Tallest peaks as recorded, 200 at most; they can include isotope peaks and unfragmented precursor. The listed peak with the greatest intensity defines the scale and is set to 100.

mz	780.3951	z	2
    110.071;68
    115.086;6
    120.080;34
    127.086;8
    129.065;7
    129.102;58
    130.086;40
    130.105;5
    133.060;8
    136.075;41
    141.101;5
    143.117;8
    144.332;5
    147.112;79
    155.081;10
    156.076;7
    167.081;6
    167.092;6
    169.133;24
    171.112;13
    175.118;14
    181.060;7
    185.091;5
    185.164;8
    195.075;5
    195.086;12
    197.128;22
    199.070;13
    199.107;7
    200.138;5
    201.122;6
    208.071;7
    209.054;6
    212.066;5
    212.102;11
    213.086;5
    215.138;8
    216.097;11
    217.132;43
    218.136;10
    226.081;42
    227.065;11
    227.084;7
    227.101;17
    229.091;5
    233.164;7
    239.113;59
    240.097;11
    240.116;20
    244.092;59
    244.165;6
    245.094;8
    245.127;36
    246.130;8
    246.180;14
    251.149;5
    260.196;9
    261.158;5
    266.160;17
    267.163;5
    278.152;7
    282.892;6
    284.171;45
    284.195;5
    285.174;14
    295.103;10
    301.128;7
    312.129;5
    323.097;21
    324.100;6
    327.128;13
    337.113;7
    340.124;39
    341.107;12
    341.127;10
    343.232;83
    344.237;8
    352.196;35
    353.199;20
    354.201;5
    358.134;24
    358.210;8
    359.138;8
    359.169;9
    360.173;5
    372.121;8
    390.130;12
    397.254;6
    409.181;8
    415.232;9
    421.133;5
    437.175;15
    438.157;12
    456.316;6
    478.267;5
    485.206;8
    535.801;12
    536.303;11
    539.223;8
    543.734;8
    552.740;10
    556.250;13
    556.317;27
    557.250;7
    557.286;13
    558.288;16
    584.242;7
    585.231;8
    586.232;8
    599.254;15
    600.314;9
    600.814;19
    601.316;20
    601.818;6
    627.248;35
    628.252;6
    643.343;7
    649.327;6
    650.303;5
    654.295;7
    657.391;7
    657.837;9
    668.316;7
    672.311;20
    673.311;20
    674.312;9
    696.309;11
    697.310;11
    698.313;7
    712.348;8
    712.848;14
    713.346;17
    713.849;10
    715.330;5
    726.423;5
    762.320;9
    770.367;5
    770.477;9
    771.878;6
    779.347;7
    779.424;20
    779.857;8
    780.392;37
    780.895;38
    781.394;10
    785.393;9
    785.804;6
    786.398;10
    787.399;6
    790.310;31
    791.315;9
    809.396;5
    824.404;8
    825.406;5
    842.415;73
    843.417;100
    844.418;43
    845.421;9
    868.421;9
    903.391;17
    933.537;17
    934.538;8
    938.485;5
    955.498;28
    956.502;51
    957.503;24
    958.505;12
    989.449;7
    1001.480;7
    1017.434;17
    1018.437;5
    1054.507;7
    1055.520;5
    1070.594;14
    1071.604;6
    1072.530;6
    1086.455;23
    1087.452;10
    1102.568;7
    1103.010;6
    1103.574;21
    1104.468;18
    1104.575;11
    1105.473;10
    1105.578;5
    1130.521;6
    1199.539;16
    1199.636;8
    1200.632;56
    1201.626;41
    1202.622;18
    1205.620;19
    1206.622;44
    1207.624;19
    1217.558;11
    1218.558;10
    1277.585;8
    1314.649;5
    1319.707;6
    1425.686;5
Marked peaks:
immonium H 110.071
y1-H2O 129.102
y1-NH3 130.086
y1-H2O isotope 130.105
immonium Y 136.075
y1 147.112
a2 212.102
b2 240.097
y2 246.180
b3 327.128
y3 343.232
y3 isotope 344.237
y4 456.316
y9++ 535.801
y9++ isotope 536.303
b9-H2O++ 543.734
b9++ 552.740
a5 599.254
b5 627.248
b5 isotope 628.252
y6 657.391
a6 762.320
y7 770.477
parent-NH3++ 771.878
parent++ 780.392
parent++ isotope 780.895
parent++ 2nd isotope 781.394
b6 790.310
b6 isotope 791.315
b7 903.391
y8 933.537
y8 isotope 934.538
a8 989.449
b8 1017.434
b8 isotope 1018.437
y9 1070.594
y9 isotope 1071.604
b9-H2O 1086.455
b9-H2O isotope 1087.452
b9 1104.468
b9 isotope 1105.473
b10-H2O 1199.539
b10 1217.558
b10 isotope 1218.558
Sequence: [Gln->pyro-Glu]-QQSYHYLNSLPVK
Chance of being right: 0.99
Runners-up: none
Mods: cyclisation to pyroglutamate on the N-terminus; Explained intensity: 29%; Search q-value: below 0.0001; Source protein: NPC intracellular cholesterol transporter 2 (NPC2, A0A671U8U5); Measured neutral mass: 1558.776 Da

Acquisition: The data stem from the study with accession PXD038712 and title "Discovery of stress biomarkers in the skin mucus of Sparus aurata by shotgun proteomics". Sample from Sparus aurata. Sample conditions: material: skin mucus; treatment: hypoxia. Proteolysis: trypsin. Instrument of acquisition: Q Exactive.